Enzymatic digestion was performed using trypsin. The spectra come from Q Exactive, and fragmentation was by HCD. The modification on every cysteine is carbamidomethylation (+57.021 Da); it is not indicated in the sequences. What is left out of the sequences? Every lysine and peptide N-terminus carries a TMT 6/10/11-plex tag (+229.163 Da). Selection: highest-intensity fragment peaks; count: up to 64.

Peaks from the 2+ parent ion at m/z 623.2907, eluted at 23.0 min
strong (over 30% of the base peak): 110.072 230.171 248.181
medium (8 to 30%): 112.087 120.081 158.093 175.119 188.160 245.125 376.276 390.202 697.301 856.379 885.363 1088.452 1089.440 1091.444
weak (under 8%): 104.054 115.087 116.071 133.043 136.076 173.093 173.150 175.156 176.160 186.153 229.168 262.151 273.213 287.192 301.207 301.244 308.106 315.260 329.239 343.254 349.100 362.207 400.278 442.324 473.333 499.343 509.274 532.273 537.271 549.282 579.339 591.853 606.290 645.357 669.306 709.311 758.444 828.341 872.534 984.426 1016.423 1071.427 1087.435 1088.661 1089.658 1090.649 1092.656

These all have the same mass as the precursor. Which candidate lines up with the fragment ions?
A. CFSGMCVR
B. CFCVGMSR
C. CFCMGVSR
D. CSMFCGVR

Candidate C. Totals of matched b and y ions: 5 for A, 9 for B, 11 for C and 3 for D.

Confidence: 99%
What each peak is: 104.054: imm(M), 112.087: imm(R-NH3), 120.081: imm(F), 133.043: imm(C(cam)), 158.093: y1-NH3, 175.119: y1, 230.171: intact tag, 245.125: y2-NH3, 262.151: y2, 349.100: int CMG, 362.207: a1, 390.202: b1, 509.274: a2, 537.271: b2, 549.282: y5, 669.306: a3, 697.301: b3, 709.311: y6, 828.341: b4, 856.379: y7, 885.363: b5, 984.426: b6